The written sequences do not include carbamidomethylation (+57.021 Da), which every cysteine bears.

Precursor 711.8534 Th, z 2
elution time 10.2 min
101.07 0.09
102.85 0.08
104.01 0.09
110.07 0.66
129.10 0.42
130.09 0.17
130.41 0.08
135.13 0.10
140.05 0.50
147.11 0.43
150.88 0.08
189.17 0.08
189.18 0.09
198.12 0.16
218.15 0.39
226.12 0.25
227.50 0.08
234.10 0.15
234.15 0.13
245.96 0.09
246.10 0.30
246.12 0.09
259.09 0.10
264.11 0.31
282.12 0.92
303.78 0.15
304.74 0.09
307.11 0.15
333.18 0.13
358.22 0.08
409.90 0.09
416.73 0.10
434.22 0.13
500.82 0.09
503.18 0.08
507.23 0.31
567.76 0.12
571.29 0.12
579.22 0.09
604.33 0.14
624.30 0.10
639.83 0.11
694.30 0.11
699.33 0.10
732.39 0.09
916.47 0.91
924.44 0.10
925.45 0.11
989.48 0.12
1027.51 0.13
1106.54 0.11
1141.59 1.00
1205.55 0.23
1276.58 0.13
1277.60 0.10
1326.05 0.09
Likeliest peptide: GSHPQPSQGITDAK
Probability correct: 0.99
Lower-ranked matches: none found
Mods: none | Share of listed intensity explained: 64% | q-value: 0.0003 | Measured neutral mass: 1421.692 Da
Explained peaks: 101.07 = imm Q, 110.07 = imm H, 129.10 = y1-H2O+, 130.09 = y1-NH3+, 147.11 = y1+, 198.12 = int(PQ-CO), 218.15 = y2+, 226.12 = int(PQ), 264.11 = b3-H2O+, 282.12 = b3+, 333.18 = y3+, 434.22 = y4+, 507.23 = b5+, 571.29 = y11++, 604.33 = y6+, 639.83 = y12++, 732.39 = y7+, 916.47 = y9+, 989.48 = b10+, 1027.51 = y10-NH3+, 1141.59 = y11+, 1205.55 = b12+

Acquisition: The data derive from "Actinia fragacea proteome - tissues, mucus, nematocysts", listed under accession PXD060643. The specimen is from Actinia fragacea. Experimental condition: extract: SDT buffer protein extract, trypsin digest. Proteolytic enzyme: trypsin. The fragmentation method was HCD, and the measurements were made on Q Exactive HF.